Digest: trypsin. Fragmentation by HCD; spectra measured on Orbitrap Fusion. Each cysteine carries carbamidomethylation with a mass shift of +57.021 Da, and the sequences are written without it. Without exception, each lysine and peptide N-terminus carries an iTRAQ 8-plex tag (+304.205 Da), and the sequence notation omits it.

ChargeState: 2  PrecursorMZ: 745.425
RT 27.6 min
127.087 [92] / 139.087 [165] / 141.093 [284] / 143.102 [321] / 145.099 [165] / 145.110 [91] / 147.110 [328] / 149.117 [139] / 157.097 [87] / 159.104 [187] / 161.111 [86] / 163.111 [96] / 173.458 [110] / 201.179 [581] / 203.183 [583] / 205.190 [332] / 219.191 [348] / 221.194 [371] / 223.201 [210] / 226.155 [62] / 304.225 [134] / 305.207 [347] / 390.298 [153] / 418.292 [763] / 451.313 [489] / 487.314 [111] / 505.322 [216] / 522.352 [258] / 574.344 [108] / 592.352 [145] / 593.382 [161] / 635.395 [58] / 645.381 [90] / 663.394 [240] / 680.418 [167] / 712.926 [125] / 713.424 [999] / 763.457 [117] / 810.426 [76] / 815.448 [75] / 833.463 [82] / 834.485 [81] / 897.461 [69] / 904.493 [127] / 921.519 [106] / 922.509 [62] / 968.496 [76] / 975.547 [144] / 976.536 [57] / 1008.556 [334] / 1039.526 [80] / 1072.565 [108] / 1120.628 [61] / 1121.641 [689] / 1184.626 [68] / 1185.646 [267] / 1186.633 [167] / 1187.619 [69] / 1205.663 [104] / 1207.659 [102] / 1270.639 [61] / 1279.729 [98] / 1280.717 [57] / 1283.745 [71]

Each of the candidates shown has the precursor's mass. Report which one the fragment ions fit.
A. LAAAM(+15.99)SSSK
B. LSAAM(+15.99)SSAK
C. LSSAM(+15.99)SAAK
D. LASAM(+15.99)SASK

C

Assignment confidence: almost certain
Peak labels: 390.30 (a1) | 418.29 (b1) | 451.31 (y1) | 487.31 (b2-H2O) | 505.32 (b2) | 522.35 (y2) | 574.34 (b3-H2O) | 592.35 (b3) | 593.38 (y3) | 635.40 (a4) | 645.38 (b4-H2O) | 663.39 (b4) | 680.42 (y4) | 713.42 (prec-CH4SO++) | 763.46 (y5-CH4SO) | 810.43 (b5) | 833.46 (b6-CH4SO) | 897.46 (b6) | 904.49 (b7-CH4SO) | 921.52 (y7-CH4SO) | 968.50 (b7) | 1008.56 (y8-CH4SO) | 1039.53 (b8) | 1072.57 (y8)